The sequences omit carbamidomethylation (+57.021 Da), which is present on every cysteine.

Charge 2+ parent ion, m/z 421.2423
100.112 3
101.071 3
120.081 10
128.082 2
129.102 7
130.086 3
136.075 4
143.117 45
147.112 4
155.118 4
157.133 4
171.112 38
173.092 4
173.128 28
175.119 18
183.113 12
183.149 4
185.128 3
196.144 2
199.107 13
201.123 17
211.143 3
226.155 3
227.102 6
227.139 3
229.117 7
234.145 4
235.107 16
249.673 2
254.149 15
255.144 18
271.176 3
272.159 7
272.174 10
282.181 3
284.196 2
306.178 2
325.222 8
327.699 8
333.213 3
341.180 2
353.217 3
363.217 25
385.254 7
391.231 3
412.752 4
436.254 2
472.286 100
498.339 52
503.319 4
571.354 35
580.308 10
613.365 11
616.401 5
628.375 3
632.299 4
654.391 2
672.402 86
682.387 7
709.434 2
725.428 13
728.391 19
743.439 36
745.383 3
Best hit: IDDPILR (fairly high, 95%)
Modified residues: none | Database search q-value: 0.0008 | Source protein: Probable M18 family aminopeptidase 2 (apeB, P9WHT1) | Taxon: Mycobacterium tuberculosis
Labelled peaks:
175.119  y1
201.123  a2
229.117  b2
249.673  y4++
271.176  y2-NH3
498.339  y4
613.365  y5
728.391  y6
Looks chimeric with: VATVSLPR, charge 2, m/z 421.76; its peaks: b2 171.112, b3 272.159, y3 385.254, y4 472.286, y5 571.354, y6 672.402, y7 743.439

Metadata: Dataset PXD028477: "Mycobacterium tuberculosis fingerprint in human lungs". The study covers Homo sapiens and Mycobacterium tuberculosis H37Rv. Experimental condition: material: exhaled breath condensate; extract: total protein, trypsin digest. enzyme=trypsin. What were the spectra measured on? Q Exactive HF-X.